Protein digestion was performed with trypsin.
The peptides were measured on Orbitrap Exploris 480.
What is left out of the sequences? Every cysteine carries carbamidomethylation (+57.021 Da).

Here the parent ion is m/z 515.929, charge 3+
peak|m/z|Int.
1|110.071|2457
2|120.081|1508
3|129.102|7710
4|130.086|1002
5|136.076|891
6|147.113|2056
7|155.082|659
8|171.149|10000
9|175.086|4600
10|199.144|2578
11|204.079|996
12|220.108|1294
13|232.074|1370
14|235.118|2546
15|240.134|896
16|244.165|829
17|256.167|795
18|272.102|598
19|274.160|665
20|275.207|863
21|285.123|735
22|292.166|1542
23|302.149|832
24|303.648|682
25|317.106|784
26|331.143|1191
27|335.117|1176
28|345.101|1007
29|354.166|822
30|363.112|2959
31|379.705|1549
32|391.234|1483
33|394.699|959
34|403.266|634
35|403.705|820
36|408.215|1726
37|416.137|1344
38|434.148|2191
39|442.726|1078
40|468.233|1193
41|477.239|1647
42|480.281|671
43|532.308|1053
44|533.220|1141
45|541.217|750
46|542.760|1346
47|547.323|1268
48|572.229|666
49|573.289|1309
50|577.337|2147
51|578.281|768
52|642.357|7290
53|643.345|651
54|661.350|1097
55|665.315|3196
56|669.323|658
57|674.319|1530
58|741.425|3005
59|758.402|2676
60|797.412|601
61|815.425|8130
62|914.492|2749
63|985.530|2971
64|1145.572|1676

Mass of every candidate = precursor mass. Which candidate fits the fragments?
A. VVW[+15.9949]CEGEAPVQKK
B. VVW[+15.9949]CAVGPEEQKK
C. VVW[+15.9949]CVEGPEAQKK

Best fit: B

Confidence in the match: 0.90
Ions assigned:
y1-H2O 129.102
y1-NH3 130.086
y1 147.113
internal-GP 155.082
a2 171.149
b2 199.144
internal-CA-CO 204.079
internal-CA 232.074
y2 275.207
internal-VW[+15.9949] 302.149
internal-CAV 331.143
internal-W[+15.9949]C-CO 335.117
internal-W[+15.9949]C 363.112
y6(2+) 379.705
y3 403.266
y7(2+) 408.215
internal-W[+15.9949]CA 434.148
y4 532.308
internal-VW[+15.9949]CA 533.220
y10(2+) 573.289
y5-H2O 643.345
y5 661.350
y11-H2O(2+) 665.315
y11(2+) 674.319
y6 758.402
y7-H2O 797.412
y7 815.425
y8 914.492
y9 985.530